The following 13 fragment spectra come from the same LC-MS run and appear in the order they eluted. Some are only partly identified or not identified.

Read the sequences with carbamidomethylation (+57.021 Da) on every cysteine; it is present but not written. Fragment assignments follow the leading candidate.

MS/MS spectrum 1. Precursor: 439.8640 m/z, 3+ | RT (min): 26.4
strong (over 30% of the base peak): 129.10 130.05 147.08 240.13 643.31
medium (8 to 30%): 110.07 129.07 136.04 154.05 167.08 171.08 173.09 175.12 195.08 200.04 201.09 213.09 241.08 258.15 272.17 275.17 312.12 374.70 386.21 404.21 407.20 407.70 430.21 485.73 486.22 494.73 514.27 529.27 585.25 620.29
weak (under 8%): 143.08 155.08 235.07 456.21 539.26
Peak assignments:
y1 +Q	147.08
y2 +K	275.17
y3 +E	404.21
y5 +SE	620.29
y6^2 +K	374.70
y7^2 +E[-18.0106]	430.21
y8^2 +E	494.73
y1-H2O	129.07
y1-NH3	130.05
y2-NH3	258.15
y8-H2O^2	485.73
y8-NH3^2	486.22
b2-H2O	241.08
b3-H2O	312.12
internal-EE[-18.0106]KS	456.21
Peptide call: EEAEE[-18.0106]KSEEKQ, weak, 40%; alternatively E[-18.0106]EAEEKSEEKQ, very weak, 35%; alternatively EEAE[-18.0106]EKSEEKQ, very weak, 5%
Same sequence; the site is what is uncertain.
Protein match: Ran-specific GTPase-activating protein (Ranbp1, P34022)
Location: 193-203

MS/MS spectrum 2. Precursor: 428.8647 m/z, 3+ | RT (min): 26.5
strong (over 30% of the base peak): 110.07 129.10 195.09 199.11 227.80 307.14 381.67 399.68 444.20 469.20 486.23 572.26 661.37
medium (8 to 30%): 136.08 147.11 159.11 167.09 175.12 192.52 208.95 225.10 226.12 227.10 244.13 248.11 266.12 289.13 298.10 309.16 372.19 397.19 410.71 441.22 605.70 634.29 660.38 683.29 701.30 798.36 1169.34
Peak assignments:
y1 +K	147.11
y2 +C	307.14
y3 +H	444.20
y5 +GA	572.26
y6 +E	701.30
y7 +P	798.36
y7^2	399.68
b2 +DK	244.13
b4 +GA	372.19
b5 +N	486.23
y1-H2O	129.10
y2-H2O	289.13
y6-H2O	683.29
b2-H2O	226.12
b2-NH3	227.10
b5-NH3	469.20
internal-GAH	266.12
internal-HC	298.10
immonium H	110.07
Peptide call: DKGANPEGAHCK with an M+1 precursor, very strong, 99%
Calculated mass: 1282.5724 Da
Bond coverage: 8 of 11
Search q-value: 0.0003
Protein match: Protocadherin gamma-C3 (Pcdhgc3, Q91XX1)
Location: 326-337

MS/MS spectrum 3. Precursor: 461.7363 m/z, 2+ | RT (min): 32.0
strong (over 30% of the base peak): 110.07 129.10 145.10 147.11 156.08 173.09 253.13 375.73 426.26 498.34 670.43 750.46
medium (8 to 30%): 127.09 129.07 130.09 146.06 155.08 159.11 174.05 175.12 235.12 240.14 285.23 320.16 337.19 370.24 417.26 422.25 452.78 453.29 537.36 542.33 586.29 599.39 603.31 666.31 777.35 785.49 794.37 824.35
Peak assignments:
y1 +K	147.11
y2 +W[+3.9949]	337.19
y5 +EAE	666.31
y6 +Q	794.37
b5	586.29
y1-H2O	129.10
y1-NH3	130.09
y2-NH3	320.16
y6-NH3	777.35
b2-NH3	240.14
Peptide call: KQEAEW[+3.9949]K, weak, 40%

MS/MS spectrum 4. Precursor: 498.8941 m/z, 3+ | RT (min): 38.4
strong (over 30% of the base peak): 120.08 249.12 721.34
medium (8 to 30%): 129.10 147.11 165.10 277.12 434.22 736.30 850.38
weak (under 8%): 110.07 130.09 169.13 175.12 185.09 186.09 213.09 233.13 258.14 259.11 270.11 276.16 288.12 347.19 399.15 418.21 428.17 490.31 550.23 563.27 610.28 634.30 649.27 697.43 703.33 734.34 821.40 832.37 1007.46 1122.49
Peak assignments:
y1 +K	147.11
y8	821.40
y10 +GE	1007.46
y11 +D	1122.49
y12^2 +P	610.28
y1-H2O	129.10
y1-NH3	130.09
b2-NH3	259.11
internal-PDG	270.11
internal-PDGE	399.15
immonium F	120.08
Peptide call: FQPDGESDESGAKK, strong, 90%
Calculated mass: 1493.6634 Da
Bond coverage: 5 of 13
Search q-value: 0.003
Protein match: Pumilio homolog 3 (Pum3, Q8BKS9)
Location: 93-106

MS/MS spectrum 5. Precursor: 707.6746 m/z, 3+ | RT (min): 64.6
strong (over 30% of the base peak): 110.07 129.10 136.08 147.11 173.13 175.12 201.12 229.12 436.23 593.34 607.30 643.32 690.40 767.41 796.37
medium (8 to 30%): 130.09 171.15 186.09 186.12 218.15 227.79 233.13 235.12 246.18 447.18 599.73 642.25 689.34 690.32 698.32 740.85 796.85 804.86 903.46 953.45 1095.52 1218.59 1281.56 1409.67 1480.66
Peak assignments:
y1 +K	147.11
y2 +V	246.18
y9	1095.52
y13	1409.67
y14^2 +A	740.85
y15^2 +Q	804.86
b2 +VE	229.12
y1-H2O	129.10
y1-NH3	130.09
y15-NH3^2	796.37
a2	201.12
internal-GAG	186.09
Peptide call: VEANVQAGAGEGKW[+3.9949]EESEVK, very weak, 35%

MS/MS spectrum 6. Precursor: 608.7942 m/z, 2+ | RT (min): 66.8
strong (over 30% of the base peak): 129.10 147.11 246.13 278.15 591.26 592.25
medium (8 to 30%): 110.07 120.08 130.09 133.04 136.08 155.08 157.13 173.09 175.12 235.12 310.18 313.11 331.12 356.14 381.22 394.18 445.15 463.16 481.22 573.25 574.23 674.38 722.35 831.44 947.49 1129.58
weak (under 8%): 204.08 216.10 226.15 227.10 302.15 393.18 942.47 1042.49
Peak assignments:
y1 +K	147.11
y2 +Y	310.18
y3 +A	381.22
y1-H2O	129.10
y1-NH3	130.09
a2	173.09
immonium Y	136.08
Peptide call: EAAENSLVAYK plus a sodium ion in place of a proton (+21.982 Da), site not determined, weak, 40%

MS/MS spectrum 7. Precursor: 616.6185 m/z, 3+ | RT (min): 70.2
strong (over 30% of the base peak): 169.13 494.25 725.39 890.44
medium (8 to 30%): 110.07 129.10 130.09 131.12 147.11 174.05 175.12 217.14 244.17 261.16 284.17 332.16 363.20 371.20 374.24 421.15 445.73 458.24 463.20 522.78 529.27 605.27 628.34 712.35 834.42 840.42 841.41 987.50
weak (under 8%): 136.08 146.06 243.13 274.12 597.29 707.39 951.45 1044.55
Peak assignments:
y1 +K	147.11
y2 +H	284.17
y3 +S	371.20
y4 +S	458.24
y5 +A	529.27
y6 +V	628.34
y7 +P	725.39
y7^2	363.20
y8 +D	840.42
b2 +LW[+31.9898]	332.16
b3 +M	463.20
b5 +AA	605.27
y1-H2O	129.10
y1-NH3	130.09
y9-NH3	951.45
internal-MAA	274.12
internal-W[+31.9898]MA	421.15
immonium H	110.07
Peptide call: LW[+31.9898]MAAM[+15.9949]QQDPVASSHK, strong, 85%
Calculated mass: 1846.8342 Da
Bond coverage: 11 of 15
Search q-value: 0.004
Protein match: Glutathione S-transferase omega-1 (Gsto1, O09131)
Location: 200-215

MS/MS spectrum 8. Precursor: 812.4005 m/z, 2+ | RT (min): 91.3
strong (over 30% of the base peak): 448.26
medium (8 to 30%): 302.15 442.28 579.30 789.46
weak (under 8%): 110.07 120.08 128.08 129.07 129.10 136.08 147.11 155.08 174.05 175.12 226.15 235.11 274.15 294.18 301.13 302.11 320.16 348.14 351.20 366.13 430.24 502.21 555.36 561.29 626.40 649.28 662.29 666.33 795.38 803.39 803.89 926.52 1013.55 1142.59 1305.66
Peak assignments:
y1 +R	175.12
y4 +PLG	442.28
y5 +L	555.36
y6 +A	626.40
y7 +Y	789.46
y8 +H	926.52
y9 +S	1013.55
y10 +E	1142.59
y11 +Y	1305.66
b2-H2O	301.13
b2-NH3	302.11
p-H2O^2	803.39
p-NH3^2	803.89
immonium H	110.07
immonium Y	136.08
Peptide call: QW[+3.9949]YESHYALPLGR, strong, 90%
Calculated mass: 1622.7841 Da
Bond coverage: 9 of 12
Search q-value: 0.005
Protein match: Small ribosomal subunit protein eS8 (Rps8, P62242)
Location: 111-123

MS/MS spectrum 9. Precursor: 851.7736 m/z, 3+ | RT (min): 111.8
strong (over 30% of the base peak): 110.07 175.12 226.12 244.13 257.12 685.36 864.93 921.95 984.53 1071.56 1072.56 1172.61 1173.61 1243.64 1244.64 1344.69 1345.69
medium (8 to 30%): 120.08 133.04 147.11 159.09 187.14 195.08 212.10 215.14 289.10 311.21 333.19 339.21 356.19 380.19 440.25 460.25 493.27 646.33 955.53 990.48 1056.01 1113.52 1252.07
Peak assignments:
y1 +K	147.11
y2 +W	333.19
y8	955.53
b3 +AGQ	257.12
b4 +V	356.19
immonium H	110.07
immonium W	159.09
Peptide call: AGQVVTIW[+3.9949]ASGAGATHSPPTDLVWK, very weak, 30%

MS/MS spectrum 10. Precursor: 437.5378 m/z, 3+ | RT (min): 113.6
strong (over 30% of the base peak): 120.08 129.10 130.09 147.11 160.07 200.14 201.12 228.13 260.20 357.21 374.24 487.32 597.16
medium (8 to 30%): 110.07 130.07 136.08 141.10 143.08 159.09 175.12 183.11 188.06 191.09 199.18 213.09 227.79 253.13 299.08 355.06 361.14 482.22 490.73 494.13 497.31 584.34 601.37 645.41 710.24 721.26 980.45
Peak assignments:
y1 +K	147.11
y2 +L	260.20
y3 +N	374.24
y4 +L	487.32
y5 +N	601.37
b2 +IS	201.12
b5 +MPD[+52.9115]	597.16
b6 +L	710.24
y1-H2O	129.10
y1-NH3	130.09
y3-NH3	357.21
y5-NH3	584.34
b2-H2O	183.11
internal-LN-CO	200.14
internal-LN	228.13
Peptide call: ISMPDLNLNLK with an iron(III) ion in place of three protons (+52.911 Da); the site is not settled, strong, 90%
Protein match: AHNAK nucleoprotein (Ahnak, E9Q616)
Location: 2947-2957

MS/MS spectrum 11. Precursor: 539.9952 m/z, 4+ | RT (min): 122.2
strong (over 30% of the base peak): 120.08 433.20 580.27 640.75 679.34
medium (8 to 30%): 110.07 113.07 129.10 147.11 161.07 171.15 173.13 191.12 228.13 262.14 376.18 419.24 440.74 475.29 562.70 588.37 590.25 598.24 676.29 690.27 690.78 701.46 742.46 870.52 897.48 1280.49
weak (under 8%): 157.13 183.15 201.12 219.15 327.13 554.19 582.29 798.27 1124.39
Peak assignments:
y1 +K	147.11
y2 +D	262.14
y3 +N	376.18
y4 +G	433.20
y5 +F	580.27
y6 +V	679.34
b10	1124.39
b12 +VG	1280.49
y1-H2O	129.10
a2	161.07
internal-SL-CO	173.13
internal-SL	201.12
internal-LN	228.13
internal-PDN	327.13
immonium F	120.08
Peptide call: GMSLNLEPDNVGVVVFGNDK plus an iron(III) ion in place of three protons (+52.911 Da), site not determined, weak, 40%

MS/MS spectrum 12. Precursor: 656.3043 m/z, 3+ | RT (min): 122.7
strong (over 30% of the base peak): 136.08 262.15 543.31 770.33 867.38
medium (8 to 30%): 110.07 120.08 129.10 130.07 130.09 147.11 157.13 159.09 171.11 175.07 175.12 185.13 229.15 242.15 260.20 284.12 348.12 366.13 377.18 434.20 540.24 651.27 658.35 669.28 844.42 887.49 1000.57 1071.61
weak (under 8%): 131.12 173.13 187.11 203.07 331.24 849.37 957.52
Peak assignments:
y1 +K	147.11
y2 +L	260.20
y3 +A	331.24
y5 +PD	543.31
y6 +D	658.35
y7 +W	844.42
y8 +I	957.52
y13^2	770.33
b2 +IA	185.13
y1-H2O	129.10
y1-NH3	130.09
a2	157.13
internal-PDA	284.12
immonium W	159.09
Peptide call: IAVGSDSDLVIWDPDALK + an iron(III) ion in place of three protons (+52.911 Da) (site open), strong, 90%
Protein match: Dihydropyrimidinase-related protein 3 (Dpysl3, Q62188)
Location: 401-418

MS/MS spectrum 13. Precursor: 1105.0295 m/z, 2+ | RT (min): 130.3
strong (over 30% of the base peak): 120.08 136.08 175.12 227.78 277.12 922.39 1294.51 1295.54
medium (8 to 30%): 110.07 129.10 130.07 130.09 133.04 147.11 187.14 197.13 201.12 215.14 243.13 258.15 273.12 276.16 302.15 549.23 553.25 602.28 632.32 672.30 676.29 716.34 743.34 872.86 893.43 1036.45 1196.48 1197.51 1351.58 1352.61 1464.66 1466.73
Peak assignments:
y1 +K	147.11
y2 +E	276.16
y5 +EQV	632.32
y12	1466.73
b2 +TI	215.14
b6	743.34
b9^2 +NTF	553.25
b11 +MD	1351.58
b11^2	676.29
b12 +L	1464.66
y1-H2O	129.10
y1-NH3	130.09
y2-H2O	258.15
b2-H2O	197.13
a2	187.14
internal-IE	243.13
immonium H	110.07
immonium F	120.08
Peptide call: TIEDFHNTFMDLIEQVEK, strong, 90%
Calculated mass: 2208.0409 Da
Bond coverage: 8 of 17
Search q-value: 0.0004
Protein match: Ubiquitin thioesterase OTUB1 (Otub1, Q7TQI3)
Location: 134-151

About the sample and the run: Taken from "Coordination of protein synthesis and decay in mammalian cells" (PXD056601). organism=Mus musculus. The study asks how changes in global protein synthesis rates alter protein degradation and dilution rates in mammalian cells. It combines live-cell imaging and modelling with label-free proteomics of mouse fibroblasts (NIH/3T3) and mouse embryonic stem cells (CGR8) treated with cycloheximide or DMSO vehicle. enzyme=trypsin. Recorded with HCD fragmentation (instrument: Orbitrap Exploris 480).